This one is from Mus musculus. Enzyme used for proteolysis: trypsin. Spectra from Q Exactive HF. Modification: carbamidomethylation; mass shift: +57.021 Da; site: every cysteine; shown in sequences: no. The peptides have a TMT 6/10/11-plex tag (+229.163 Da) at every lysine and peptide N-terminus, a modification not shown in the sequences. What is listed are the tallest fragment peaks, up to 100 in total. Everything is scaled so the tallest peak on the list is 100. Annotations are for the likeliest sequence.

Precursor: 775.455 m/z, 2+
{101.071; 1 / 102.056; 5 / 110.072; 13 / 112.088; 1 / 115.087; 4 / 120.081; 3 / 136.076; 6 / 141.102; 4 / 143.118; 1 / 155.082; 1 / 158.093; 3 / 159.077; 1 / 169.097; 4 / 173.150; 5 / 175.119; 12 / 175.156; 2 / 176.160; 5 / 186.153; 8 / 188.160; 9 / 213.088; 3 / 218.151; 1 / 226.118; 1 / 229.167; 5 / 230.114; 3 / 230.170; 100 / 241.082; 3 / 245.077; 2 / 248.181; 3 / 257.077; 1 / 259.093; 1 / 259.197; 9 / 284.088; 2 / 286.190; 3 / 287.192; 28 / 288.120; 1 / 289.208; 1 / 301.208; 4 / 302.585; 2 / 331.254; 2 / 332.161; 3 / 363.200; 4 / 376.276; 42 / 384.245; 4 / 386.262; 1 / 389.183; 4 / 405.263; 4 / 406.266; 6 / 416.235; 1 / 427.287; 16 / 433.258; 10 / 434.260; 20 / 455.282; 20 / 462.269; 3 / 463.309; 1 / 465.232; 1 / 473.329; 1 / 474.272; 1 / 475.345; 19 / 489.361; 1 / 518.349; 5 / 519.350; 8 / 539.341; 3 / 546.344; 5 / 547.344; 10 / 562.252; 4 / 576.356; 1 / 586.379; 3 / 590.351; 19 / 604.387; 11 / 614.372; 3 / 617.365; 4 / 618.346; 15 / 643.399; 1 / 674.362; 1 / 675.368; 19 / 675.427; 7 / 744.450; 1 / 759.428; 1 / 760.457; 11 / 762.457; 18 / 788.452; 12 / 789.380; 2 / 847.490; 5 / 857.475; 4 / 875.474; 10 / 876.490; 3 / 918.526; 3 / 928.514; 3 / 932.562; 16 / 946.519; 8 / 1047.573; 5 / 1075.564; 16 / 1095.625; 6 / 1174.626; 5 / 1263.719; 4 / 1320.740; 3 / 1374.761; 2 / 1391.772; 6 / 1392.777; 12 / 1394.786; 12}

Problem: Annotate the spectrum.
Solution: 376.28 y1 | 475.35 y2 | 604.39 y3 | 675.43 y4 | 762.46 y5 | 932.56 y7 | 1095.63 y8 | 1263.72 y10 | 287.19 b1 | 384.25 b2 | 455.28 b3 | 618.35 b4 | 675.37 b5 | 788.45 b6 | 946.52 b8 | 1075.56 b9 | 1174.63 b10 | 586.38 y3-H2O | 744.45 y5-H2O | 857.48 b7-H2O | 928.51 b8-H2O | 259.20 a1 | 427.29 a3 | 590.35 a4 | 760.46 a6 | 918.53 a8 | 1047.57 a9 | 141.10 internal-PA-CO | 159.08 internal-SA | 169.10 internal-PA | 288.12 internal-SAE | 332.16 internal-PAY | 389.18 internal-PAYG | 102.06 E immonium | 136.08 Y immonium | 230.17 tag ion

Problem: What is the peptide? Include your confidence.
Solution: GPAYGLSAEVK
Confidence in the match: very high
Runners-up: none found

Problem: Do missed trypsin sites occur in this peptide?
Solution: No missed cleavages.